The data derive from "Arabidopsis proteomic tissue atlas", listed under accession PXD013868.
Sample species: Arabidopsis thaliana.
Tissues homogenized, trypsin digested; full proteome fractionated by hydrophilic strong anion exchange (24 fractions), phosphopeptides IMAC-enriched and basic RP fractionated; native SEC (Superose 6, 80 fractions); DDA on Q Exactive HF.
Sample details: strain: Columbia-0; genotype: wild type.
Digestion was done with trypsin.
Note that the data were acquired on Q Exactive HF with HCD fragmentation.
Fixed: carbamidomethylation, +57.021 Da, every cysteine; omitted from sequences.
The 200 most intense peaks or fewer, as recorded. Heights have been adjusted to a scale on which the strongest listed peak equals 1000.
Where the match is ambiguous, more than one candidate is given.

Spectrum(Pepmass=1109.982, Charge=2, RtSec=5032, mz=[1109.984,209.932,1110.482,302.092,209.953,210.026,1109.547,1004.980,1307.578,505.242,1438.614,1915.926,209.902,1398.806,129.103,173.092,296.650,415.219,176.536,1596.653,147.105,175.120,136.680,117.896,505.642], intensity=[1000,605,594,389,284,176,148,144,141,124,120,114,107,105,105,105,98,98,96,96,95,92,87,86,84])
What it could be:
#1 KFNDEFMSQYADNFGYSR	tentative
Identified fragments: 175.120 -> y1, 505.242 -> b4, 1109.984 -> precursor++, 1110.482 -> precursor++ M+1, 1307.578 -> y11, 1438.614 -> y12